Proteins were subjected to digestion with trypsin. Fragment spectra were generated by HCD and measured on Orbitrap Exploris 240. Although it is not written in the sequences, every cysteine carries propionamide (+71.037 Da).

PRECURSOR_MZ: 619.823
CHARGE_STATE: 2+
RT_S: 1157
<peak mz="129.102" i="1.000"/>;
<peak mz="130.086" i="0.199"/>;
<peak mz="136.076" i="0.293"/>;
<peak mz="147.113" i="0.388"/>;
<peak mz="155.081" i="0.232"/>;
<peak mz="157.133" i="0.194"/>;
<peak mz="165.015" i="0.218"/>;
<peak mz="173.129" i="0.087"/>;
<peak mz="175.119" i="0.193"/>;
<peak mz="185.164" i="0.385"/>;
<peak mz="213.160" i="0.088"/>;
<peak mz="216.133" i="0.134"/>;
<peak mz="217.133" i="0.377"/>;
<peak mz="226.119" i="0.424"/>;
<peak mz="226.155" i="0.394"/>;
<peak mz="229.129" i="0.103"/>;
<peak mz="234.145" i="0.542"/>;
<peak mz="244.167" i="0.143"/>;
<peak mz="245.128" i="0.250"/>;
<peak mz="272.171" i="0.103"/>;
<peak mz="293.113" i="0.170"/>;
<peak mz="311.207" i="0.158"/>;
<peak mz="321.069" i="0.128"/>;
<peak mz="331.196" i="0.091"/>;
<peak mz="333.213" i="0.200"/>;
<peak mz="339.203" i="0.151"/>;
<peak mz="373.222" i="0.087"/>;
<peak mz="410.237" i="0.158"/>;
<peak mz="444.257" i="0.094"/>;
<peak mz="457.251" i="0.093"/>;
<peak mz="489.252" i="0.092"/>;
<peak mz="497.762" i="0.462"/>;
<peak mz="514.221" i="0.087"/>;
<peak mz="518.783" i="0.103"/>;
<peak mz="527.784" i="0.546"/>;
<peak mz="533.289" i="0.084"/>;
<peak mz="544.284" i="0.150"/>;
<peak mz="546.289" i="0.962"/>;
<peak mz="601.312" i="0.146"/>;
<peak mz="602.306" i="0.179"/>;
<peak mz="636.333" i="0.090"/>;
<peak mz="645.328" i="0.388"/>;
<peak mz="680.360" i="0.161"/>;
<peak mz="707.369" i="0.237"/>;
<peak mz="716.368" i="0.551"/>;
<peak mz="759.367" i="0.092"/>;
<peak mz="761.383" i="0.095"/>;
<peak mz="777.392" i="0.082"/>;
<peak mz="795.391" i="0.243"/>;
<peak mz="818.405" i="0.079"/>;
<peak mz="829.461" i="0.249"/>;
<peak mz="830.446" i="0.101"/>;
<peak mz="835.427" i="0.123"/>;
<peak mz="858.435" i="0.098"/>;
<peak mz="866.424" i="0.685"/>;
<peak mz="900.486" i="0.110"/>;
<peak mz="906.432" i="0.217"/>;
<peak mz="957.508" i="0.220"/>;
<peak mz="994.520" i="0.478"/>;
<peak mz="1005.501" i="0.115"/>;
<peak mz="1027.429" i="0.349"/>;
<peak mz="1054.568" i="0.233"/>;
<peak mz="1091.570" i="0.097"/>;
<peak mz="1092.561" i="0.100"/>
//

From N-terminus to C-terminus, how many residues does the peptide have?
It contains 11 residues.

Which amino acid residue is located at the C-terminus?
Lysine, K.

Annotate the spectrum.
- y1 +K, 147.113
- y2 +S, 234.145
- y3 +V, 333.213
- y5 +AE, 533.289
- y6 +F, 680.360
- y7 +D, 795.391
- y8 +A, 866.424
- y9 +K, 994.520
- y9++, 497.762
- y10 +P, 1091.570
- y10++, 546.289
- b2 +FP, 245.128
- b3 +K, 373.222
- b4 +A, 444.257
- b7 +DFA, 777.392
- b8 +E, 906.432
- b9 +V, 1005.501
- y1-H2O, 129.102
- y1-NH3, 130.086
- y2-H2O, 216.133
- y9-NH3++, 489.252
- a2, 217.133

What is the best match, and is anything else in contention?
FPKADFAEVSK - 0.99
Another precursor seems to contribute: ALPGALATSGQPR [z=2] - y1 175.119, y2 272.171, b4 339.203, b5 410.237, y4 457.251, y5 544.284, y6 645.328, y7 716.368, y9 900.486, y10 957.508, y11 1054.568